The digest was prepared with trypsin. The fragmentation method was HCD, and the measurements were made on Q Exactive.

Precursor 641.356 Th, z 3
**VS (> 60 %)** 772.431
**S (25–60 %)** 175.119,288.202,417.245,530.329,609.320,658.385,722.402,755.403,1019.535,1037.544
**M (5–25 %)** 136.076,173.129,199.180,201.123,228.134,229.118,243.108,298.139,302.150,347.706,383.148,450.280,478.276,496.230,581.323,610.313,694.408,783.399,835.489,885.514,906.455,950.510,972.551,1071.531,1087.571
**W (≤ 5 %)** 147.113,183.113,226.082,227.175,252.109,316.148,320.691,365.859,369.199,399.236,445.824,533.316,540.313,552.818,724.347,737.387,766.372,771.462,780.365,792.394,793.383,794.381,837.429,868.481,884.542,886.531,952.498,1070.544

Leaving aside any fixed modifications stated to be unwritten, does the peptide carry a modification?
Modifications to report: none.

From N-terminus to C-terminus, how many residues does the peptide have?
16 residues.

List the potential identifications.
IINHMLIDSLNQLEIR
Estimated confidence: very high, 99%
Alternative assignments: none found

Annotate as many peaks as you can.
175.12 -> y1, 288.20 -> y2, 417.25 -> y3, 530.33 -> y4, 658.39 -> y5, 772.43 -> y6, 885.51 -> y7, 972.55 -> y8, 1087.57 -> y9, 227.18 -> b2, 478.28 -> b4, 609.32 -> b5, 722.40 -> b6, 835.49 -> b7, 950.51 -> b8, 1037.54 -> b9, 399.24 -> y3-H2O, 320.69 -> y5-H2O++, 755.40 -> y6-NH3, 868.48 -> y7-NH3, 1070.54 -> y9-NH3, 1019.54 -> b9-H2O, 199.18 -> a2, 450.28 -> a4, 581.32 -> a5, 694.41 -> a6, 173.13 -> internal SL-CO, 183.11 -> internal SL-H2O, 201.12 -> internal SL, 228.13 -> internal IN, 229.12 -> internal ID, 243.11 -> internal NQ, 252.11 -> internal NH, 298.14 -> internal IDS-H2O, 316.15 -> internal IDS, 383.15 -> internal NHM, 496.23 -> internal INHM

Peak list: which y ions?
y1, y2, y3, y4, y5, y6, y7, y8 and y9.

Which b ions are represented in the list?
b2, b4, b5, b6, b7, b8 and b9.

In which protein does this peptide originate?
Mediator of RNA polymerase II transcription subunit 14 (RGR1, P19263), residues 699 to 714.

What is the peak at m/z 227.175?
Identity of m/z 227.175: b2 - the first 2 residues (II), charge 1+.